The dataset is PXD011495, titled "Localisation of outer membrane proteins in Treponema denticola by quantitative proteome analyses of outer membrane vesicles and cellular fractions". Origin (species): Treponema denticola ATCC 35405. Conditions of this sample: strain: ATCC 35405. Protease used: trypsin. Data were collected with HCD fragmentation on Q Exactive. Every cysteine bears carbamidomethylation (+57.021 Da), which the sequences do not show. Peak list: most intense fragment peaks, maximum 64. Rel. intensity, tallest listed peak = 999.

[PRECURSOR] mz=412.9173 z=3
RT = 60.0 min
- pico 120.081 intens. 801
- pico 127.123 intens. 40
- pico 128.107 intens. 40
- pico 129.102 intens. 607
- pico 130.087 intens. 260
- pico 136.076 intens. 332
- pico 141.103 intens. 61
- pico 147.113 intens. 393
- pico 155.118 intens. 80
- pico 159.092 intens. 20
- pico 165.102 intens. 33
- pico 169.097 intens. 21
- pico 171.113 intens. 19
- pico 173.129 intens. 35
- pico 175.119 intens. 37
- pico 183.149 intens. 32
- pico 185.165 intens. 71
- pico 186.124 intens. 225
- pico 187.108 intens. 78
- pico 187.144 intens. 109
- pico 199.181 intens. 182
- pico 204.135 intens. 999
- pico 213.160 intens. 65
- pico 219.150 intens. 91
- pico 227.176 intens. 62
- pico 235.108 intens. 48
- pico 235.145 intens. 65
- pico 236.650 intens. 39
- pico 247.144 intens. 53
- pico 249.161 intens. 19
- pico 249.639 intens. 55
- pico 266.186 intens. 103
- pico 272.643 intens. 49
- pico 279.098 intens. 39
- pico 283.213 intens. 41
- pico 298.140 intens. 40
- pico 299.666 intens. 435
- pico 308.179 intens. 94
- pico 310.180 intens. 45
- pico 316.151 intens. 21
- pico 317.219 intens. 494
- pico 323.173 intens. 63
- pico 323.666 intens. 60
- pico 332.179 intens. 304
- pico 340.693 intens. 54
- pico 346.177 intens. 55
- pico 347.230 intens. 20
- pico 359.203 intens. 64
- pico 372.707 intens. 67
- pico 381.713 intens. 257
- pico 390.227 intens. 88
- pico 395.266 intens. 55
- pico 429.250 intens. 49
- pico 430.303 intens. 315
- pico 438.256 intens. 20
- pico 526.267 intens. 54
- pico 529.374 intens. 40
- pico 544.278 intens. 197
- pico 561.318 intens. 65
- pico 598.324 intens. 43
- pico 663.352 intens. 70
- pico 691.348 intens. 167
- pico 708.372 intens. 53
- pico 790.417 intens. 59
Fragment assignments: 147.113 = y1; 204.135 = y2; 317.219 = y3; 430.303 = y4; 529.374 = y5; 155.118 = b1; 283.213 = b2; 708.372 = b5; 129.102 = y1-H2O; 130.087 = y1-NH3; 186.124 = y2-H2O; 187.108 = y2-NH3; 266.186 = b2-NH3; 429.250 = b3-NH3; 544.278 = b4-NH3; 272.643 = b4-NH3 2+; 691.348 = b5-NH3; 346.177 = b5-NH3 2+; 790.417 = b6-NH3; 127.123 = a1; 171.113 = internal LG; 185.165 = internal VL-CO; 199.181 = internal LL-CO; 213.160 = internal VL; 219.150 = internal FV-CO; 227.176 = internal LL; 247.144 = internal FV; 279.098 = internal YD; 120.081 = Imm-F; 136.076 = Imm-Y
Suggested sequence: [Delta:H(2)C(2)]-KKYDFVLLGK (0.90)
PTMs: an acetaldehyde adduct on the N-terminus | Calculated monoisotopic mass: 1235.7278 Da | Bonds covered: 7 of 9 | Species: Treponema denticola | Neutral mass: 1235.730 Da | Order not shown by the fragments: Y3-F5